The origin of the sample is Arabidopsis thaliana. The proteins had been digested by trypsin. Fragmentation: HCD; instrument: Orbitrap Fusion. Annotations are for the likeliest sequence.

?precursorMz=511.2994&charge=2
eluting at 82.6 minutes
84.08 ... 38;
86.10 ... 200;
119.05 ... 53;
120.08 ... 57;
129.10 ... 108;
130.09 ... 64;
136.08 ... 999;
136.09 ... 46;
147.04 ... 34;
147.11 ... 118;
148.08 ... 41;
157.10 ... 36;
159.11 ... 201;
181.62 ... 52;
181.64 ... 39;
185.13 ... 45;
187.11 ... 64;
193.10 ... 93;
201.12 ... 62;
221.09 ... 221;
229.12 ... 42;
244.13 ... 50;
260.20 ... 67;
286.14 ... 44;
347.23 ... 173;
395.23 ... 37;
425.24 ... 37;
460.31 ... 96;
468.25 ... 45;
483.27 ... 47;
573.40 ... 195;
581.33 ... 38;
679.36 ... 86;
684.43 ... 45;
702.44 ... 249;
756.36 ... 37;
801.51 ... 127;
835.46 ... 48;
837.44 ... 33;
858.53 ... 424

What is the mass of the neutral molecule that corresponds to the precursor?
1020.584 Da, i.e. (m/z − 1.00728) × 2.

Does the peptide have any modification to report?
No, nothing to report.

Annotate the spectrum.
84.08,K-NH3 immonium
86.10,L/I immonium
129.10,y(1)-H2O
130.09,y(1)-NH3
136.08,Y immonium
147.11,y(1)
157.10,GV internal
193.10,a(2)
201.12,LS internal
221.09,b(2)
229.12,VE internal
260.20,y(2)
286.14,GVE internal
347.23,y(3)
460.31,y(4)
573.40,y(5)
684.43,y(6)-H2O
702.44,y(6)
801.51,y(7)
858.53,y(8)

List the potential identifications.
YGVELLSIK (almost certain)